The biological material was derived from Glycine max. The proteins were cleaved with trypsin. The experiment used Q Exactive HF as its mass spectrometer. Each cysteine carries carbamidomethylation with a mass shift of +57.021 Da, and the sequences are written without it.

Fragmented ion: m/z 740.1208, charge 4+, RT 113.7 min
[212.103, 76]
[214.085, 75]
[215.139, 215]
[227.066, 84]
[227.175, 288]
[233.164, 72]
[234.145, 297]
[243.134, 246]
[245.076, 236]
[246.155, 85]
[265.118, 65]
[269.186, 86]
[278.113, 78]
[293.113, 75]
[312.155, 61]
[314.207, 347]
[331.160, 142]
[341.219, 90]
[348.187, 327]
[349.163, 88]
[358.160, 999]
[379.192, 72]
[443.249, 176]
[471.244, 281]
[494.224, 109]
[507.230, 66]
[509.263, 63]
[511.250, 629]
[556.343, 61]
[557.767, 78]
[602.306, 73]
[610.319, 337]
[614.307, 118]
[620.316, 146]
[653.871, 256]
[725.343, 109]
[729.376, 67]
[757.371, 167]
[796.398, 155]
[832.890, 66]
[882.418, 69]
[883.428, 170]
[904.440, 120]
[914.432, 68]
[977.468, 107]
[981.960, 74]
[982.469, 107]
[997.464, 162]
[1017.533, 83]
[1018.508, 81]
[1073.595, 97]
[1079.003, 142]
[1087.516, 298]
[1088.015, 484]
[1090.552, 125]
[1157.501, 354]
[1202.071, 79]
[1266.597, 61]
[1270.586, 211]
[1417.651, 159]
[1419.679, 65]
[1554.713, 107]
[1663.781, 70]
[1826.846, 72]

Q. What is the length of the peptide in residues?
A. Length: 25 residues.

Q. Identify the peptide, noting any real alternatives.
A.
1. SLILEDIPNHGTIHFICNSWVYNSK 0.99

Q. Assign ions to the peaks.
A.
PN internal: 212.10
TI internal: 215.14
ED-H2O internal: 227.07
LI internal: 227.18
y2: 234.15
LE internal: 243.13
ED internal: 245.08
YN internal: 278.11
b3: 314.21
y3-NH3: 331.16
y3: 348.19
PNH internal: 349.16
LED internal: 358.16
ILED internal: 471.24
y4-NH3: 494.22
PNHGT internal: 507.23
y4: 511.25
y5: 610.32
PNHGTI internal: 620.32
y18^3: 725.34
y6: 796.40
y7: 883.43
y16^2: 981.96
y16^2+i: 982.47
y8: 997.46
y18-NH3^2: 1079.00
y18^2: 1087.52
y18^2+i: 1088.02
y9: 1157.50
y10: 1270.59
y11: 1417.65
y12: 1554.71

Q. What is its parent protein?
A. Lipoxygenase (VLXB, A0A0R0G554), residues 125 to 149 (shared; other genes: 1).